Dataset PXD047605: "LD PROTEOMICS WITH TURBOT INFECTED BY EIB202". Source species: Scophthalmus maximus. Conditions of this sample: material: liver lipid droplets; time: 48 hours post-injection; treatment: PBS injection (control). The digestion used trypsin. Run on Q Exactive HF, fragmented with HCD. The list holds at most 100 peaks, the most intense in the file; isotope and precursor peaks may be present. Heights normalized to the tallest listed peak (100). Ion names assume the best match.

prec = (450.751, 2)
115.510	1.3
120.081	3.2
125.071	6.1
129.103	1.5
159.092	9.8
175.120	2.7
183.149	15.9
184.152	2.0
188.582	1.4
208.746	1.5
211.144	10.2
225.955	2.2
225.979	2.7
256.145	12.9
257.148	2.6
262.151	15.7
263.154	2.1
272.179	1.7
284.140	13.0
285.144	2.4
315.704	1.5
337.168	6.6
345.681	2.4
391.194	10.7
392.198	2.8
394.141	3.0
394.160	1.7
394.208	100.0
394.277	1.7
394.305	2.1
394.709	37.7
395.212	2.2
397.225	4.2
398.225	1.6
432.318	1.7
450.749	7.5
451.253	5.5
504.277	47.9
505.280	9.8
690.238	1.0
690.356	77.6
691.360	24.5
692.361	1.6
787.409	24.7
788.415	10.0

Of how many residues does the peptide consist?
Its length is 7 residues.

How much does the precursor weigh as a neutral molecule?
899.487 Da, i.e. (m/z − 1.00728) × 2.

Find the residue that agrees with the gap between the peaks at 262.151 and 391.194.
gap=129.043; residue=glutamate (E); residue mass=129.043

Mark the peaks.
- y1, 175.120
- y2, 262.151
- y3, 391.194
- y4, 504.277
- y5, 690.356
- y5++, 345.681
- y6, 787.409
- y6++, 394.208
- b2, 211.144
- b3, 397.225
- y5-NH3++, 337.168
- a2, 183.149
- precursor++, 450.749
- internal PW-CO, 256.145
- internal PW, 284.140
- imm(W), 159.092
- a2 M+1, 184.152
- internal PW-CO M+1, 257.148
- y2 M+1, 263.154
- internal PW M+1, 285.144
- y3 M+1, 392.198
- y6++ M+1, 394.709
- y6++ M+2, 395.212
- b3 M+1, 398.225
- precursor++ M+1, 451.253
- y4 M+1, 505.280
- y5 M+1, 691.360
- y5 M+2, 692.361
- y6 M+1, 788.415

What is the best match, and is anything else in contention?
LPWLESR [0.99]

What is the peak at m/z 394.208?
That's y6++ at m/z 394.208, in other words the last 6 residues (PWLESR), charge 2+.

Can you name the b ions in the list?
b2 and b3.

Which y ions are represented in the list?
y1, y2, y3, y4, y5 and y6.

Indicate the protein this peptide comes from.
SH2 domain-containing protein (F2P81_014167, A0A6A4SSU9), residues 1374 to 1380 (shared; other genes: 4).